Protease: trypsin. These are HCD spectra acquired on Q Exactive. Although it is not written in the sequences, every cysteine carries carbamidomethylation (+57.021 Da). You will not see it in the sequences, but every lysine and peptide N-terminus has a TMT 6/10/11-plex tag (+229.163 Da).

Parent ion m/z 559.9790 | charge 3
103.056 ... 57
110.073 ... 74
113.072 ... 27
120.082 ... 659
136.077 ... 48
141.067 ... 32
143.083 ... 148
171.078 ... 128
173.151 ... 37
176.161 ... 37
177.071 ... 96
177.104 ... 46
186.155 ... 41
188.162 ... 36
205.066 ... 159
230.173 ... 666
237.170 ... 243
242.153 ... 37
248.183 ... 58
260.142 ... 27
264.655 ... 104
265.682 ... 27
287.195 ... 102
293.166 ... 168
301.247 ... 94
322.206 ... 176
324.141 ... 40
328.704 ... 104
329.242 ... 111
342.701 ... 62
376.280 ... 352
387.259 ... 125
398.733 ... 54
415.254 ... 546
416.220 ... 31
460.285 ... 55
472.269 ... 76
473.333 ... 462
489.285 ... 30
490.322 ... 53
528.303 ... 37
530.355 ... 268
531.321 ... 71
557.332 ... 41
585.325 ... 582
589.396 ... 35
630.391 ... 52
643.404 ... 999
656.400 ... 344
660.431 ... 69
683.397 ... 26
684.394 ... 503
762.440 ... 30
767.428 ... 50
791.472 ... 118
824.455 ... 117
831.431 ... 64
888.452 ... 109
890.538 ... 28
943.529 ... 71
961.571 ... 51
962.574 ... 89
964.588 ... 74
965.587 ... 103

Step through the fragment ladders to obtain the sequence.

Precursor m/z 559.9790, charge 3+, neutral mass 1676.915 Da.

y ions: C-terminus first, starting mass water plus a proton (19.018):
y1 376.280: +357.262 = K(+229.16)
y2 473.333: +97.053 = P
y3 530.355: +57.022 = G
y4 643.404: +113.049 = P(+15.99)
Subtracting the last y ion from MH+: 1034.52 = residues left unassigned

For the b series, read from the N-terminus and start from a proton (1.007):
b1 287.195: +286.188 = G with the terminal +229.16
b2 415.254: +128.059 = Q
b3 528.303: +113.049 = P(+15.99)
b4 585.325: +57.022 = G
b5 684.394: +99.069 = V
b6 831.431: +147.037 = M(+15.99)
b7 888.452: +57.021 = G

From b 888.452, y 643.404 and the neutral mass: 147.07 = F

Calculated mass 1676.896 Da; matched peptide GQP[Oxidation]GVM[Oxidation]GFP[Oxidation]GPK.

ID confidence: 90%
Matched peaks:
120.082 F immonium
143.083 int. P[Oxidation]G-28
171.078 int. P[Oxidation]G
177.071 int. M[Oxidation]G-28
205.066 int. M[Oxidation]G
230.173 intact tag
237.170 y2^2
265.682 y3^2
287.195 b1
322.206 y4^2
376.280 y1
387.259 a2
415.254 b2
473.333 y2
528.303 b3
530.355 y3
557.332 a4
585.325 b4
643.404 y4
656.400 a5
684.394 b5
767.428 b6-64
824.455 b7-64
831.431 b6
888.452 b7